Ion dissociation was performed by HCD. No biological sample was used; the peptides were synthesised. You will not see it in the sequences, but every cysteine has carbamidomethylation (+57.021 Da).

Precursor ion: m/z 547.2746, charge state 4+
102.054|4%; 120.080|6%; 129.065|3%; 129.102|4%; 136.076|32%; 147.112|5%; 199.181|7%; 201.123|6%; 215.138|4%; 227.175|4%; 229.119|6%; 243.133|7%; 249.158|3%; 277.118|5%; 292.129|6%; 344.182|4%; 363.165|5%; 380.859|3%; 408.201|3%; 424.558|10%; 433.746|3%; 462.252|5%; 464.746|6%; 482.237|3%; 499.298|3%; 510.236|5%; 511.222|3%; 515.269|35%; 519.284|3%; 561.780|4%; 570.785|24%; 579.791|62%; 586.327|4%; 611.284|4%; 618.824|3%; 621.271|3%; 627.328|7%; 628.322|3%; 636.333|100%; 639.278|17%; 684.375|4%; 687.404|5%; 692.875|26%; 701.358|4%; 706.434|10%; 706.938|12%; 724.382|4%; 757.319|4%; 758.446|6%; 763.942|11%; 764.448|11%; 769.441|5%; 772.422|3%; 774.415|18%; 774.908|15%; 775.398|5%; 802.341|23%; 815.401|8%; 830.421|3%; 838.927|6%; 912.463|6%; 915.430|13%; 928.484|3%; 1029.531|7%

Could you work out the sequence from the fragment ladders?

In neutral form, the 4+ precursor at m/z 547.2746 has a mass of 2185.069 Da.

Start at 19.018 (water plus a proton) and follow the y series from the C-terminus:
y1 147.112: +128.094 = K
y? 499.298: +352.186 = a gap (residues unknown)
y? 586.327: +87.029 = S
y? 701.358: +115.031 = D
y? 815.401: +114.043 = N
y? 928.484: +113.083 = L/I
y? 1029.531: +101.047 = T
The last y ion falls 1156.55 short of MH+, which corresponds to a gap (residues unknown)

b ladder (N-terminus first), start = proton (1.007):
b? 129.065: +128.058 = perhaps Q, or A + G (order unknown)
b? 292.129: +163.064 = Y
b? 363.165: +71.036 = A
b? 510.236: +147.071 = F
b? 639.278: +129.042 = E
b? 802.341: +163.063 = Y
b? 915.430: +113.089 = L/I

Across the two ladders, b 915.430 to the complement of y 1029.531: 242.12 = perhaps E + L/I, or K + N (order unknown)

Putting the steps together: <gap 128.058>YAFEYL<gap 242.12>TLNDS<gap 352.186>K. This is not a full sequence. L is written for L/I.

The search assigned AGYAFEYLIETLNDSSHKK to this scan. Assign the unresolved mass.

- AG: calculated 128.059, observed 128.058
- IE: calculated 242.127, observed 242.12
- SHK: calculated 352.186, observed 352.186
Its calculated mass is 2185.069 Da, and the precursor gives 2185.069.

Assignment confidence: 99%
Explained peaks: 636.333 y11++, 579.791 y10++, 515.269 y9++, 136.076 imm(Y), 692.875 y12++, 570.785 y10-H2O++, 802.341 b7, 639.278 b6, 915.430 b8, 424.558 y11+++, 815.401 y7, 627.328 y11-H2O++, 199.181 internal LI-CO, 243.133 internal IE, 1029.531 y9, 120.080 imm(F), 292.129 b3, 464.746 y8++, 838.927 y14++, 912.463 y15++, 510.236 b5, 363.165 b4, 147.112 y1, 462.252 y12+++, 277.118 internal FE, 215.138 internal TL, 102.054 imm(E), 586.327 y5, 129.102 y1-H2O, 227.175 internal LI, 611.284 a6, 701.358 y6, 344.182 internal IET, 408.201 y7++, 482.237 a5, 511.222 internal YAFE, 928.484 y8, 129.065 b2, 621.271 b6-H2O, 499.298 y4, 519.284 internal EYLI, 830.421 y14-NH3++